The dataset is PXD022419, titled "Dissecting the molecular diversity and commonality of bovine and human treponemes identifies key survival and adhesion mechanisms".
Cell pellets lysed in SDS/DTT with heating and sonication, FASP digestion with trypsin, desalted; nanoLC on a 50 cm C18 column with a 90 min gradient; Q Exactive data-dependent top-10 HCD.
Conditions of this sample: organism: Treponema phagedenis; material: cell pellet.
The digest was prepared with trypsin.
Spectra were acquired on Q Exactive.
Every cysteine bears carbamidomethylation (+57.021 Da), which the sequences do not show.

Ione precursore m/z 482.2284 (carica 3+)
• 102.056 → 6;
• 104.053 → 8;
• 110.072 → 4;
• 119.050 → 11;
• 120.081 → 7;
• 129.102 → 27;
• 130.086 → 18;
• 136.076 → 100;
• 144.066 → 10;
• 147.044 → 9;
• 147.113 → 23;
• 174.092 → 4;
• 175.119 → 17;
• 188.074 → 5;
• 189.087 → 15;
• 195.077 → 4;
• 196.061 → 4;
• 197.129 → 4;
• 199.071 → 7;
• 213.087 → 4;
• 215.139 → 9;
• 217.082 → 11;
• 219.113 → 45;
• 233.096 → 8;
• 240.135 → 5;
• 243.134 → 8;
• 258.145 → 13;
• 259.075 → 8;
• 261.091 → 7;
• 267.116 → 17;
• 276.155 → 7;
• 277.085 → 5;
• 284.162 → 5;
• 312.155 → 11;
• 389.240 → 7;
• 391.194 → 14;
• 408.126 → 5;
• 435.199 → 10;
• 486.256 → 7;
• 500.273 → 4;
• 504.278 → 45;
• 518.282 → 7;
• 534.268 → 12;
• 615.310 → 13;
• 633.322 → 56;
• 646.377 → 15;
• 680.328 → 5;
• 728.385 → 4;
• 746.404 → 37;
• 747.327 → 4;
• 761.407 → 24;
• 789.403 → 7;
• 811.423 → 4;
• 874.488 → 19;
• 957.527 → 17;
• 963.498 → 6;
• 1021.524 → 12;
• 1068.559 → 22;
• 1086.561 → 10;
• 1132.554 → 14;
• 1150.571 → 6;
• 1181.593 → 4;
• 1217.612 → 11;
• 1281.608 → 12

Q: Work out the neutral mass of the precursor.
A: Applying (m/z − 1.00728) × 3 yields 1443.663 Da.

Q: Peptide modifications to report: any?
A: Yes. What should be reported: oxidation on M4.

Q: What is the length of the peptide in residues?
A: The peptide is 11 residues long.

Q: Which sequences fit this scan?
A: YMEM(ox)IDKEIEK [99%]

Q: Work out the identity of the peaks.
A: imm E 102.056, imm M 104.053, y1-H2O 129.102, y1-NH3 130.086, imm Y 136.076, y1 147.113, y2-H2O 258.145, a2 267.116, y2 276.155, y3 389.240, internal MEM(ox) 408.126, internal IDKE 486.256, y4-H2O 500.273, y4 518.282, y5 646.377, y6 761.407, y7 874.488, y8-CH4SO 957.527, y8 1021.524, y9-CH4SO 1086.561, y9-H2O 1132.554, y9 1150.571, y10-CH4SO 1217.612, y10 1281.608

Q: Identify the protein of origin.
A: Cytoplasmic filament protein A (cfpA, Q9RR47, Treponema phagedenis), residues 240 to 250.

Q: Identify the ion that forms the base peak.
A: Ion imm Y is the peak at m/z 136.076: the immonium ion of tyrosine.

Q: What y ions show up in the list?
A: y1, y2, y3, y4, y5, y6, y7, y8, y9 and y10.